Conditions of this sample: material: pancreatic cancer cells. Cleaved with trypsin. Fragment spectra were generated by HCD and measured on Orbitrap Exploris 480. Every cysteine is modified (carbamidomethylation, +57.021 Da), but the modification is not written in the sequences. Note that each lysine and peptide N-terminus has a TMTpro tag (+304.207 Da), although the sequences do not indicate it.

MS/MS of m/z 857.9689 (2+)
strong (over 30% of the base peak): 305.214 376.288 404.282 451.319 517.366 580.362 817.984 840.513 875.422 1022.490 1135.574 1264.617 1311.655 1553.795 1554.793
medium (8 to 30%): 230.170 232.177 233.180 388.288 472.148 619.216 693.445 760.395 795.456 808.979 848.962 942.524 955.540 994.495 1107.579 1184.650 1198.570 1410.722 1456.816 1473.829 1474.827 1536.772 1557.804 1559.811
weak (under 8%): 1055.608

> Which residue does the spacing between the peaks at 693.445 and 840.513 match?
Between the peaks lies a gap of 147.068, matching phenylalanine (F), for which the residue mass is 147.068.

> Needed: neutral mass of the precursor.
The value is 1713.923 Da, the product of (m/z − 1.00728) and 2.

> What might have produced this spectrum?
VIY(ph)DFIEK
Probability correct: 99%

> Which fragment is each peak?
305.214 cleaved tag; 376.288 a1; 404.282 b1; 451.319 y1; 472.148 internal-IY(ph)D; 517.366 b2; 580.362 y2; 619.216 internal-IY(ph)DF; 693.445 y3; 760.395 b3; 808.979 precursor-H3PO4^2; 840.513 y4; 848.962 precursor-H2O^2; 875.422 b4; 955.540 y5; 994.495 a5; 1022.490 b5; 1107.579 a6; 1135.574 b6; 1198.570 y6; 1264.617 b7; 1311.655 y7

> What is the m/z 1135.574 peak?
m/z 1135.574 is assigned as b6, that is, the first 6 residues (VIYDFI), charge 1+.

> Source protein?
Actin nucleation-promoting factor WASL (WASL, O00401), residues 254 to 261.

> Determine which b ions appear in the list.
b1, b2, b3, b4, b5, b6 and b7.

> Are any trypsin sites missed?
No.